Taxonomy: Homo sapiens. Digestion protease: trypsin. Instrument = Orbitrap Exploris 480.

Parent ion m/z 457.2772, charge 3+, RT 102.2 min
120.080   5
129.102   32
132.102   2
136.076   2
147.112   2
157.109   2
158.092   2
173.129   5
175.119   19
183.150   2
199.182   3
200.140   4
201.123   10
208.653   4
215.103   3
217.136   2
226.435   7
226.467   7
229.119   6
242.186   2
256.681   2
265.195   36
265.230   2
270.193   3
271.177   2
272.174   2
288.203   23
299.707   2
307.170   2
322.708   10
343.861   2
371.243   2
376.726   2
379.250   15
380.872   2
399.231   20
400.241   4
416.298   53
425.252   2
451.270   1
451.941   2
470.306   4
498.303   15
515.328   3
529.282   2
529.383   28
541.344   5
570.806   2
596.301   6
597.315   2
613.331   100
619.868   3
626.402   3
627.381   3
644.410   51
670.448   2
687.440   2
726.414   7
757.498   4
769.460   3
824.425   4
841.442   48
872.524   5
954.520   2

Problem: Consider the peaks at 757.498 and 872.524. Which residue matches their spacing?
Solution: The gap amounts to 115.026; the matching residue is aspartate (D) at residue mass 115.027.

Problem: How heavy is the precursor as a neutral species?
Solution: 1368.810 Da, calculated as (m/z − 1.00728) × 3.

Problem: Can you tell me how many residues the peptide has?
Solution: The peptide is 11 residues long.

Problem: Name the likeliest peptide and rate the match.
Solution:
1. RLEVDIDIKIR, 0.99

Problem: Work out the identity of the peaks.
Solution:
y1	175.119
y2	288.203
y3	416.298
y3(2+)	208.653
y4	529.383
y4(2+)	265.195
y5	644.410
y5(2+)	322.708
y6	757.498
y6(2+)	379.250
y7	872.524
b2	270.193
b3	399.231
b4	498.303
b5	613.331
b5(2+)	307.170
b6	726.414
b7	841.442
b8	954.520
y1-18	157.109
y1-17	158.092
y2-17	271.177
y3-17(2+)	200.140
y4-17(2+)	256.681
y5-18	626.402
y5-17	627.381
b5-17	596.301
a3	371.243
a4	470.306
parent-18(3+)	451.270
internal EV-28	201.123
internal VD	215.103
internal EV	229.119
internal IK	242.186

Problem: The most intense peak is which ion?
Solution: The peak at m/z 613.331 is assigned to b5, which represents the first 5 residues (RLEVD), charge 1+.

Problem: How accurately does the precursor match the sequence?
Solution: Theoretical m/z 457.2769; mass error +0.6 ppm.

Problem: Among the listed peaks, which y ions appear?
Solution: y1, y2, y3, y4, y5, y6 and y7.